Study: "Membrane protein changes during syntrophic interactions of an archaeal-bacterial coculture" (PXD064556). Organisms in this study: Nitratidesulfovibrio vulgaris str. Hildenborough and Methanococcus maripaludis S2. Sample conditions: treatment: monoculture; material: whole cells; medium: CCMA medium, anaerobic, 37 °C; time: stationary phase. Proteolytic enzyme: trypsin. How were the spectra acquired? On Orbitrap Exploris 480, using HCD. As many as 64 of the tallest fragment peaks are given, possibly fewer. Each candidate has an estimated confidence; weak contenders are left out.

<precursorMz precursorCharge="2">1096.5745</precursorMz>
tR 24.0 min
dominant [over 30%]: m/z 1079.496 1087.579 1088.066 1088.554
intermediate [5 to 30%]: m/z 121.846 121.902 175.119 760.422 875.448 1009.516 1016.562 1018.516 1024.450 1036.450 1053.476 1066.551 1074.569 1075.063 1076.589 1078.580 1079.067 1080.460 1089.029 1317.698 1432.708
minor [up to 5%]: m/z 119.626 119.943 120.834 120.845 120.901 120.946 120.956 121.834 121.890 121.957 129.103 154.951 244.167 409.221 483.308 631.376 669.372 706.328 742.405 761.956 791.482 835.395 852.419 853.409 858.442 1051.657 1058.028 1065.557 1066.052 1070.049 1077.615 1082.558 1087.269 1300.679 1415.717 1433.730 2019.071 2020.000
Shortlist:
  IRVNGEIYRTDDEITLER | 90%
Precursor error: +5.1 ppm
Intensity explained: 38%
Source protein: UvrABC system protein A (uvrA, Q6LZA0)
Observed mass: 2191.134 Da
Order taken from the database: I1-N4, G5-E6, I7-D11, I14-E17
Assigned peaks: precursor-NH3++ at 1088.066, precursor-H2O++ at 1087.579, y(7) at 875.448, y(6) at 760.422, y(1) at 175.119, b(11) at 1317.698, b(17)++ at 1009.516, b(12) at 1432.708, b(12)-NH3 at 1415.717, y(6)-H2O at 742.405, y(5) at 631.376, b(6) at 669.372, b(11)-NH3 at 1300.679, b(4) at 483.308